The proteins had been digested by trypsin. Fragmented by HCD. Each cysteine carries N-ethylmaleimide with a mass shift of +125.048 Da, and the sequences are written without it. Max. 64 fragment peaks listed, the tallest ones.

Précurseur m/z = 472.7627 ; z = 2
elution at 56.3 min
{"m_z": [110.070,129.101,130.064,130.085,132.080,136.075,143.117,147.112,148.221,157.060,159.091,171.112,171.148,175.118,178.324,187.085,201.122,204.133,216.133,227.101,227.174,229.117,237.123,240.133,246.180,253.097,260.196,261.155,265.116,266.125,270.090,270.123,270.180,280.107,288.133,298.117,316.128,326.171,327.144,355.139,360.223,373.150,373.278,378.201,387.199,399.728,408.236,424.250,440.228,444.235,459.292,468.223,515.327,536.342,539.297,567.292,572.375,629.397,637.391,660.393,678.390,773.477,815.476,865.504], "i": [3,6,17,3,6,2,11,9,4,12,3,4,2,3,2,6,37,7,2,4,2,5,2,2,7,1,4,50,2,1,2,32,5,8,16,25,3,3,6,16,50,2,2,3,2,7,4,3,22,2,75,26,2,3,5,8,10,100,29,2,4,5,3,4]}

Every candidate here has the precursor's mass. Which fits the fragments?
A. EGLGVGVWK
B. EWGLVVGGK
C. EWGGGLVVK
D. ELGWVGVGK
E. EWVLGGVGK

B, i.e. EWGLVVGGK.

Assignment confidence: 0.99
Fragment matches: 147.11 is y1, 204.13 is y2, 261.16 is y3, 360.22 is y4, 459.29 is y5, 572.38 is y6, 629.40 is y7, 815.48 is y8, 316.13 is b2, 373.15 is b3, 129.10 is y1-H2O, 130.09 is y1-NH3, 399.73 is y8-NH3²⁺, 298.12 is b2-H2O, 355.14 is b3-H2O, 468.22 is b4-H2O, 567.29 is b5-H2O, 288.13 is a2, 143.12 is internal GL-CO, 171.11 is internal GL, 270.18 is internal GLV, 159.09 is Imm-W